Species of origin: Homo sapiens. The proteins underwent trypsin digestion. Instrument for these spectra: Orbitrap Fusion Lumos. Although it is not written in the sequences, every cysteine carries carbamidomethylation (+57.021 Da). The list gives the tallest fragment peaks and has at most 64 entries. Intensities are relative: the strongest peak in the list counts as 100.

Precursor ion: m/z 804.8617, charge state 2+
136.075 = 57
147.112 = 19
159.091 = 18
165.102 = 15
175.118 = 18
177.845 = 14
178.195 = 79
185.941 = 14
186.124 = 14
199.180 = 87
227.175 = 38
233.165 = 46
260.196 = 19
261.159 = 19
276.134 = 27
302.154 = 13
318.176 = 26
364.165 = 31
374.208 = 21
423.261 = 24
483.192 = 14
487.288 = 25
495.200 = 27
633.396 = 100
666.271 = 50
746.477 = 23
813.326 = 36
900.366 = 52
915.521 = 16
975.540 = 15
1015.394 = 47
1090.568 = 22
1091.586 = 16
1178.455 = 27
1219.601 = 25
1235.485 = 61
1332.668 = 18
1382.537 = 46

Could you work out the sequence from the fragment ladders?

For the precursor at m/z 804.8617 in charge state 2+, the neutral mass is 1607.709 Da.

Starting from water plus a proton (19.018), the y series reads from the C-terminus:
y1 147.112: +128.094 = K
y3 364.165: +217.053 = possibly C(+57.02) + G
y4 495.200: +131.035 = M
y6 666.271: +171.071 = possibly G + N
y7 813.326: +147.055 = F
y8 900.366: +87.040 = S
y9 1015.394: +115.028 = D
y10 1178.455: +163.061 = Y
y11 1235.485: +57.030 = G
y12 1382.537: +147.052 = F
End of the y ladder to MH+: 226.18 = perhaps L/I + L/I

So far the sequence reads [226.18 Da]FGYDSF[171.071 Da]M[217.053 Da]K, with masses in place of the unread parts.

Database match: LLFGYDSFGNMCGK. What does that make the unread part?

The gap of 226.18 is LL, calculated 226.168.
The gap of 171.071 is GN, calculated 171.064.
The gap of 217.053 is C[Carbamidomethyl]G, calculated 217.052.
Total: 1607.711 Da calculated, 1607.709 Da from the precursor.

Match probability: 0.99
Peak assignments:
136.075  imm(Y)
147.112  y(1)
186.124  y(2)-H2O
199.180  a(2)
227.175  b(2)
233.165  internal-LF-CO
261.159  internal-LF
364.165  y(3)
495.200  y(4)
666.271  y(6)
813.326  y(7)
900.366  y(8)
1015.394  y(9)
1178.455  y(10)
1235.485  y(11)
1382.537  y(12)